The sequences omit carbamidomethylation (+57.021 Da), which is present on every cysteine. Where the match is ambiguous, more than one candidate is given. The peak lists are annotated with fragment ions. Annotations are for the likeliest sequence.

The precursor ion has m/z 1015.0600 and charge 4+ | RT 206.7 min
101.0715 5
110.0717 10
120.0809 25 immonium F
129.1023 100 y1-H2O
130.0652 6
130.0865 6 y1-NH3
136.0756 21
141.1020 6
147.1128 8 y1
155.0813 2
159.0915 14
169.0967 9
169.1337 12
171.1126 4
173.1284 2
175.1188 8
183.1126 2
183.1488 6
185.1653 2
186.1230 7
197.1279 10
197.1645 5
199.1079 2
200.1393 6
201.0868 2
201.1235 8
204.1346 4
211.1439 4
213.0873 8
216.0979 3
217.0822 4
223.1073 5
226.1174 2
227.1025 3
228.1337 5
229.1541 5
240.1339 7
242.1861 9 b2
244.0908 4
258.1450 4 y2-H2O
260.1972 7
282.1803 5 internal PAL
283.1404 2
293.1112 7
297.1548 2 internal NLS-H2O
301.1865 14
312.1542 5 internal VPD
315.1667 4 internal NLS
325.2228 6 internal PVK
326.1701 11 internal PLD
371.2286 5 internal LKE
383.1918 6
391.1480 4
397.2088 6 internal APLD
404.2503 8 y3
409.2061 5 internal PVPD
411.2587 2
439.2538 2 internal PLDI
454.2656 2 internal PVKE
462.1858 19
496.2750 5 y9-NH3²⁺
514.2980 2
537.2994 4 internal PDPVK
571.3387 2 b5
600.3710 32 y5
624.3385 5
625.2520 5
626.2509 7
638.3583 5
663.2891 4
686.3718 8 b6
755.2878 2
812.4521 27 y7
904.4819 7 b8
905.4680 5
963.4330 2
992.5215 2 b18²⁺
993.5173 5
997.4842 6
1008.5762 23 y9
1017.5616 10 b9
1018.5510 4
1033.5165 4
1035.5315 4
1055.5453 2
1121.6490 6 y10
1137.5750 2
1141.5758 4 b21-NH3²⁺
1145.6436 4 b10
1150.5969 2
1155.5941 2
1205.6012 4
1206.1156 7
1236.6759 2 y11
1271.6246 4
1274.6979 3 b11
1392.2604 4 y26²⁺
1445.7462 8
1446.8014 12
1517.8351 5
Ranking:
- KISELDAFLKEPALNEANLSN(deam)LKAPLDIPVPDPVKEK 60%
- KISELDAFLKEPALN(deam)EANLSNLKAPLDIPVPDPVKEK 10%
- KISELDAFLKEPALNEAN(deam)LSNLKAPLDIPVPDPVKEK 10%
- KISELDAFLKEPALNEANLSNLKAPLDIPVPDPVKEK isolated at M+1 5%
Observed mass: 4056.211 Da

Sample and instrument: organism=Homo sapiens. The sample: material: peripheral blood mononuclear cells; treatment: inflammatory stimulation; extract: cytoplasmic protein fraction; method: Q Exactive, shotgun LC-MS/MS. Digestion of the proteins employed trypsin. Fragmentation was done with HCD.